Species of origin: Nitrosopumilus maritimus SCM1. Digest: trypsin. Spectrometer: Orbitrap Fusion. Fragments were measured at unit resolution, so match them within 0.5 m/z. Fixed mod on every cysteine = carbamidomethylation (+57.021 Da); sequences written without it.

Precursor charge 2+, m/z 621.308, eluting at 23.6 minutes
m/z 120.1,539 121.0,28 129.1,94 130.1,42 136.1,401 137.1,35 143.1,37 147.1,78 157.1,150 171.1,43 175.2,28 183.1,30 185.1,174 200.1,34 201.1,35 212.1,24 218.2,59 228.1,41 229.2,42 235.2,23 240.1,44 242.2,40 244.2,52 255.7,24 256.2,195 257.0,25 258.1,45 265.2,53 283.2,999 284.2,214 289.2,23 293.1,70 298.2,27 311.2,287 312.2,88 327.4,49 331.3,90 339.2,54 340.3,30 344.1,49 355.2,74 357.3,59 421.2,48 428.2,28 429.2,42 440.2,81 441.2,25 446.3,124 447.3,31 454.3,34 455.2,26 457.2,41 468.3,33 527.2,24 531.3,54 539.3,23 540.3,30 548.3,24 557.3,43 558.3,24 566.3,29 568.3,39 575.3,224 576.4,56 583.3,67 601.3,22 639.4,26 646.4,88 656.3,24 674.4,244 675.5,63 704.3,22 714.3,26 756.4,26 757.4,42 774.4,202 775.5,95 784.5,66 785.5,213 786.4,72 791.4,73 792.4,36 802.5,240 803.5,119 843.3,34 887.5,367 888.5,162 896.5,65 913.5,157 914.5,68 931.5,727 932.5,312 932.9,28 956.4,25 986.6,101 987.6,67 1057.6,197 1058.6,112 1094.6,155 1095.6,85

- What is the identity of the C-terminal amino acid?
  Lysine [K].

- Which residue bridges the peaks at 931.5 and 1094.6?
  Measured gap 163.1 versus residue mass 163.1: a match to tyrosine (Y).

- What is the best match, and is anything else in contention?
    FYEQVEDLAK (secure)

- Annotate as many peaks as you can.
  129.1 -> y1-H2O; 136.1 -> Imm-Y; 147.1 -> y1; 201.1 -> y2-NH3; 218.2 -> y2; 283.2 -> a2; 293.1 -> b2-H2O; 311.2 -> b2; 331.3 -> y3; 440.2 -> b3; 441.2 -> b3+i; 446.3 -> y4; 447.3 -> y4+i; 540.3 -> a4; 568.3 -> b4; 575.3 -> y5; 576.4 -> y5+i; 639.4 -> a5; 674.4 -> y6; 675.5 -> y6+i; 784.5 -> y7-H2O; 785.5 -> y7-NH3; 786.4 -> y7-NH3+i; 802.5 -> y7; 803.5 -> y7+i; 913.5 -> y8-H2O; 931.5 -> y8; 932.5 -> y8+i; 1094.6 -> y9

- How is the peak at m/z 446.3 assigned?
  The identity of the m/z 446.3 peak is y4: the last 4 residues (DLAK), charge 1+.